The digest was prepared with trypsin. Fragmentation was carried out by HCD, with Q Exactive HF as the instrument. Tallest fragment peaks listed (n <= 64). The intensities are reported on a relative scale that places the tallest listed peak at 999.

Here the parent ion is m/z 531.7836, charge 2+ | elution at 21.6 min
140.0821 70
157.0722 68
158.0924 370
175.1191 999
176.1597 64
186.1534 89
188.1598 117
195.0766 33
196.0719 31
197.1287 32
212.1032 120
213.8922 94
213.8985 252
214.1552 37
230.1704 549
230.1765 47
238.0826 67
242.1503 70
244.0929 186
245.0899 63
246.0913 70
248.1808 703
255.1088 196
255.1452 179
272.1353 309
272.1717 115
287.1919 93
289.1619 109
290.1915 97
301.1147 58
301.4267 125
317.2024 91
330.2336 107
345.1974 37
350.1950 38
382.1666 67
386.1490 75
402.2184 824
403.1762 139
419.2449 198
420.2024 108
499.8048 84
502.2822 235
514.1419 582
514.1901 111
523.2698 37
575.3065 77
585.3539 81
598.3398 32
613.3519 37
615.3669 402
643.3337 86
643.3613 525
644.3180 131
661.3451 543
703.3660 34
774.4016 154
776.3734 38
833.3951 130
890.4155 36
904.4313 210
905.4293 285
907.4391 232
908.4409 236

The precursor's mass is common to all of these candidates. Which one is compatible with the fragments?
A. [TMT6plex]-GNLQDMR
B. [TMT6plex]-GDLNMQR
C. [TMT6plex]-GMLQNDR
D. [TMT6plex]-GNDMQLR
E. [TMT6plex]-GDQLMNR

Choose E, [TMT6plex]-GDQLMNR. Count the b and y ions that match: 3 for A, 5 for B, 3 for C, 3 for D and 9 for E.

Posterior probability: 0.95
Annotation: {"158.0924": "y1-NH3+", "175.1191": "y1+", "214.1552": "internal-QL-CO", "230.1704": "tag ion", "242.1503": "internal-QL", "244.0929": "internal-DQ", "246.0913": "internal-MN", "272.1353": "y2-NH3+", "287.1919": "b1+", "289.1619": "y2+", "402.2184": "b2+", "403.1762": "y3-NH3+", "420.2024": "y3+", "502.2822": "a3+", "523.2698": "parent-NH3++", "615.3669": "a4+", "643.3613": "b4+", "644.3180": "y5-NH3+", "661.3451": "y5+", "774.4016": "b5+", "776.3734": "y6+"}